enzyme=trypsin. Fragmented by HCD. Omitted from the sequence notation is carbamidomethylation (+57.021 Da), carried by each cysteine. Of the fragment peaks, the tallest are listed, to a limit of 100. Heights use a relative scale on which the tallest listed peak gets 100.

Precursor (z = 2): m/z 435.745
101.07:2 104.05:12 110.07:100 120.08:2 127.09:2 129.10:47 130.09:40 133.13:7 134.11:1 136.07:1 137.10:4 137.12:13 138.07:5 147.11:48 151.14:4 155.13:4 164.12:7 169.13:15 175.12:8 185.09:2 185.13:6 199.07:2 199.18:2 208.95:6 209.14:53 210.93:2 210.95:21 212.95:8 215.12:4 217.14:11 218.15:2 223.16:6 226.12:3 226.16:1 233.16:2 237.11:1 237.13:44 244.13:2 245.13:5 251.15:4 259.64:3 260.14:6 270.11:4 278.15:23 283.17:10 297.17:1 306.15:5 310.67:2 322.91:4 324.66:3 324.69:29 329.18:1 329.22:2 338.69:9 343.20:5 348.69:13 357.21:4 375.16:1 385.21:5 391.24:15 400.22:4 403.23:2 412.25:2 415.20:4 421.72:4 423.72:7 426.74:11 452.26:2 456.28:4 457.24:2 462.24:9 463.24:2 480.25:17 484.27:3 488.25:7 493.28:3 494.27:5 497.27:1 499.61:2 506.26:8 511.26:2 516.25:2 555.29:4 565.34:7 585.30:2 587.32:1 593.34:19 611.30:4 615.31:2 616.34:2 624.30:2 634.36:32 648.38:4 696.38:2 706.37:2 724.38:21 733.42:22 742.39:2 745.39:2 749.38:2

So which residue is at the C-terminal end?
Lysine, written K.

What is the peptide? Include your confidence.
HVKDIMK
Estimated probability: 99%

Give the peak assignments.
147.11 [y1], 278.15 [y2], 391.24 [y3], 506.26 [y4], 634.36 [y5], 733.42 [y6], 237.13 [b2], 480.25 [b4], 593.34 [b5], 297.17 [b5++], 724.38 [b6], 129.10 [y1-H2O], 130.09 [y1-NH3], 260.14 [y2-H2O], 488.25 [y4-H2O], 462.24 [b4-H2O], 706.37 [b6-H2O], 209.14 [a2], 452.26 [a4], 565.34 [a5], 696.38 [a6], 426.74 [prec-H2O++], 217.14 [IM-CO internal], 244.13 [KD internal], 245.13 [IM internal], 343.20 [VKD internal], 357.21 [KDI internal], 456.28 [VKDI internal], 104.05 [imm M], 110.07 [imm H]

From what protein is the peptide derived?
Katanin p60 ATPase-containing subunit A1 (KATNA1, O75449), residues 65 to 71.